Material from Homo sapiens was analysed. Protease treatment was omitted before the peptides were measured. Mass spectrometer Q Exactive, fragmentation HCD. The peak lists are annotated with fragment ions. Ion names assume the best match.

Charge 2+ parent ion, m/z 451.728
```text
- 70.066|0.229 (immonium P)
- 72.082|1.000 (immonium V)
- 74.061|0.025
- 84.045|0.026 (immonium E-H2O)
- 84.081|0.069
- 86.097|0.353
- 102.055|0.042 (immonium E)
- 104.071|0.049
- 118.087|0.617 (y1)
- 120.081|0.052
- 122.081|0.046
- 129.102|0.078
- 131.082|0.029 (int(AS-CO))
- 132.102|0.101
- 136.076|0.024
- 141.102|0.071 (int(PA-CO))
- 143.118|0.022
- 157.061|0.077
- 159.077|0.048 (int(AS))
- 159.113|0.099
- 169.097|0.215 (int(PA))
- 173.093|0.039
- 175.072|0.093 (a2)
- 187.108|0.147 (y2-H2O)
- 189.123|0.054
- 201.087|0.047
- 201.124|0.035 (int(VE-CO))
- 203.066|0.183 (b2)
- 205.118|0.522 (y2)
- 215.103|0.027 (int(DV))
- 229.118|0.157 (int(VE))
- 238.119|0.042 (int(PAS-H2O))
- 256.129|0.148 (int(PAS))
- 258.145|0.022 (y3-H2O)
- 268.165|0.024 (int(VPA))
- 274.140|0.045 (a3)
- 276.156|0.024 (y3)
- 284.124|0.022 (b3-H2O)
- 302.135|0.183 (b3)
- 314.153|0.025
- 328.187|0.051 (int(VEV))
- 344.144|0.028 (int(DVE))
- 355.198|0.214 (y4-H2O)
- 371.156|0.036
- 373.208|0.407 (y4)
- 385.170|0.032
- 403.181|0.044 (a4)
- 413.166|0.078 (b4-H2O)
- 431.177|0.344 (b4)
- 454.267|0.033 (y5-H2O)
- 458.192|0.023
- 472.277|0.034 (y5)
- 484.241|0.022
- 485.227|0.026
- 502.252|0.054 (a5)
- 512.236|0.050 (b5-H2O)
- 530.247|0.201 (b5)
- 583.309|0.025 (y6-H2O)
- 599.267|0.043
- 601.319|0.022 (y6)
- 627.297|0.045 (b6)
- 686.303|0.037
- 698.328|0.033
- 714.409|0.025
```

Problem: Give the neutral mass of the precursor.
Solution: M = (m/z − 1.00728) × 2 = 901.441 Da.

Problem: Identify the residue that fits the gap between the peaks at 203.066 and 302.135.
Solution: Observed difference: 99.069. Matching residue: valine (V). Residue mass: 99.068.

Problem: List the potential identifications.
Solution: SDVEVPASV (confident, 99%)